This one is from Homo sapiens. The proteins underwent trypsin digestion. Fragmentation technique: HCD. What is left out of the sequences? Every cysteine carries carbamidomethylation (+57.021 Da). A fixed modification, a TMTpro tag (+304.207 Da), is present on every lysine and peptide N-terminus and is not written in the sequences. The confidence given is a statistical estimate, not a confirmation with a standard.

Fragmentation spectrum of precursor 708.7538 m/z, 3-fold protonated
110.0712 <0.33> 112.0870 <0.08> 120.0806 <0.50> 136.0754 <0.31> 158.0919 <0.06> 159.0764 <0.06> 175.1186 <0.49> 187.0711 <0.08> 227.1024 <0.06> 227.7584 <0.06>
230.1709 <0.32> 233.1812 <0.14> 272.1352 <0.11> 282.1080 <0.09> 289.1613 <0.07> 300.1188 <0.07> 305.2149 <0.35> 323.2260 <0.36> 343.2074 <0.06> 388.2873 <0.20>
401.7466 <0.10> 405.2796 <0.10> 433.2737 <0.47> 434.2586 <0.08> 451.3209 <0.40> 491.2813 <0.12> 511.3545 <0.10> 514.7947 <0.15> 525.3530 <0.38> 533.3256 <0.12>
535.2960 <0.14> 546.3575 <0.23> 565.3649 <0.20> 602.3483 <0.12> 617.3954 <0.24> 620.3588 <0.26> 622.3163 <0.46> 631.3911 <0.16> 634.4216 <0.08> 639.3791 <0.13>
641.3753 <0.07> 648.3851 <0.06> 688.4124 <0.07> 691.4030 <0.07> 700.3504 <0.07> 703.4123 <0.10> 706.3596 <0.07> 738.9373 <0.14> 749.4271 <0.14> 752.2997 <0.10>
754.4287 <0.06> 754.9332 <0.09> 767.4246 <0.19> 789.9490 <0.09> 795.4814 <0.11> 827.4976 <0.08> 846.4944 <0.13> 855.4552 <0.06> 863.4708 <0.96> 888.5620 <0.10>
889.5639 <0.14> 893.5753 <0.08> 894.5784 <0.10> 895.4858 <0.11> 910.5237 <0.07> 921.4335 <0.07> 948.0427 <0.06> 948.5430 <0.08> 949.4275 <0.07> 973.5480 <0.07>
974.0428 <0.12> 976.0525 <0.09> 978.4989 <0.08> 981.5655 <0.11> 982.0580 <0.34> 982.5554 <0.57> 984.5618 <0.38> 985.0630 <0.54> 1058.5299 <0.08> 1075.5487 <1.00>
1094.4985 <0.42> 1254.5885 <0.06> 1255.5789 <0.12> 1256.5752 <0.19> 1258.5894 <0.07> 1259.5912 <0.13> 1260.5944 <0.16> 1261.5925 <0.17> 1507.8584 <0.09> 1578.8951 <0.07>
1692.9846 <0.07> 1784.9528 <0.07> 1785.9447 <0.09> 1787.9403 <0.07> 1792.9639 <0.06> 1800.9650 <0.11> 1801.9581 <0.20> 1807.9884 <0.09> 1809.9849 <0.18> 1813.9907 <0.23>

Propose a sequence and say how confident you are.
{"QLAKPDNTLFVNR": "99%"}

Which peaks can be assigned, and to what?
175.12 is y1, 289.16 is y2, 535.30 is y4, 648.39 is y5, 749.43 is y6, 863.47 is y7, 978.50 is y8, 1075.55 is y9, 1507.86 is y10, 754.43 is y10^2+, 1578.90 is y11, 789.95 is y11^2+, 846.49 is y12^2+, 433.27 is b1, 546.36 is b2, 617.40 is b3, 525.35 is b4^2+, 631.39 is b6^2+, 688.41 is b7^2+, 738.94 is b8^2+, 795.48 is b9^2+, 158.09 is y1-17, 272.14 is y2-17, 1058.53 is y9-17, 565.36 is b5-17^2+, 405.28 is a1, 112.09 is Imm-R-17, 120.08 is Imm-F, 305.21 is cleaved tag, 754.93 is y10^2+ iso1